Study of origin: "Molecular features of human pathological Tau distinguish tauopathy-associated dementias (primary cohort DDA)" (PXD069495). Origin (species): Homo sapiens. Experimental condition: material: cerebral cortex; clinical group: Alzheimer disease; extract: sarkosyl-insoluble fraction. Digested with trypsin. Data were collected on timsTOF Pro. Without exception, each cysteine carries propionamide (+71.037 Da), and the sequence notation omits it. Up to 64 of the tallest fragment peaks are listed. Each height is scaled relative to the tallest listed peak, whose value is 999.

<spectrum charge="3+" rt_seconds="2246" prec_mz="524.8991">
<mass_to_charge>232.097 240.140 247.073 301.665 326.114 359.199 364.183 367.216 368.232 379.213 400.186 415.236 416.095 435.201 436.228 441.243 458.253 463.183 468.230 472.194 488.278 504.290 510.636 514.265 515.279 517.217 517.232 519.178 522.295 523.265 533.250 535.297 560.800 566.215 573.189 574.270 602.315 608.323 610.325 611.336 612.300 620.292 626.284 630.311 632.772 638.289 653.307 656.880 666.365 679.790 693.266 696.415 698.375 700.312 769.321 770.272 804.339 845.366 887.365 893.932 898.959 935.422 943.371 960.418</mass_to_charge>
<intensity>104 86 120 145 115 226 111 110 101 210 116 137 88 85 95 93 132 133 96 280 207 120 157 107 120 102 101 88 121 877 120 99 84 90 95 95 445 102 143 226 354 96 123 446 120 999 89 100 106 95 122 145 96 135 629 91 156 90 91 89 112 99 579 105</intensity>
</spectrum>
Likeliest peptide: DKESGICMDSGGFR 99%
Calculated mass: 1571.6708 Da | Error: +2.9 ppm | Intensity explained: 47% | Backbone bonds with an ion: 7 of 13 | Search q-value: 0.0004 | Source protein: Secernin-2 (SCRN2, Q96FV2) | Protein's organism: Homo sapiens | Stretches of unproven order: D1-G5, G12-R14
Interpreted peaks:
ion	m/z
y3	379.21
y4	436.23
y5	523.27
y6	638.29
y7	769.32
y8	943.37
y8(2+)	472.19
b5	517.23
b6	630.31
y8-H2O(2+)	463.18
b6-H2O	612.30
a6	602.32
int(MD)	247.07